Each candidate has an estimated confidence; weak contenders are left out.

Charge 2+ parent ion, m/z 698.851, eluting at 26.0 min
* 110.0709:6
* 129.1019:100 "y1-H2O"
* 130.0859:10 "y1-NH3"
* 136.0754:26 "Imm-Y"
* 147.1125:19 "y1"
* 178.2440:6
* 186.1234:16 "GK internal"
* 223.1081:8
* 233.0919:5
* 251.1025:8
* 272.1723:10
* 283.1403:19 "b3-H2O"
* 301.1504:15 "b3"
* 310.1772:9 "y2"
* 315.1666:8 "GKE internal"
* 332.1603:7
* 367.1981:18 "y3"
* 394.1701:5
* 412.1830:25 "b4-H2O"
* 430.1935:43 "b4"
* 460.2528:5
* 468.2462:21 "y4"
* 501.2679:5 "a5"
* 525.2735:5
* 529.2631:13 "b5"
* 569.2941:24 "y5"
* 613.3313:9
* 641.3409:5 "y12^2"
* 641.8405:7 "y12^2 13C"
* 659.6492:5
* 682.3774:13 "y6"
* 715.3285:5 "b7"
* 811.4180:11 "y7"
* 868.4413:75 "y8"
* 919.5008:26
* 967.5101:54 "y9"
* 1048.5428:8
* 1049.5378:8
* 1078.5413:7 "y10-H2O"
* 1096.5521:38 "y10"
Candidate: DGKEVGEITTGYK (very high, 99%)
Chemical formula: C60H97N15O23 | Explained intensity: 83% | Bonds covered: 11 of 12 | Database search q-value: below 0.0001 | Taxon: Prevotella intermedia | Precursor neutral mass: 1395.687 Da | Order not shown by the fragments: G2-K3

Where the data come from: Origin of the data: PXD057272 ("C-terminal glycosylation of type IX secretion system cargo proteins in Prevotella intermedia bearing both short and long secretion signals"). The sample analysed here came from Prevotella intermedia ATCC 25611 = DSM 20706. Conditions of this sample: strain: ATCC 25611; medium: brain-heart infusion and tryptic soy broth with hemin, vitamin K and cysteine; time: 24 h growth. The digestion used trypsin. Run on Orbitrap Fusion Lumos.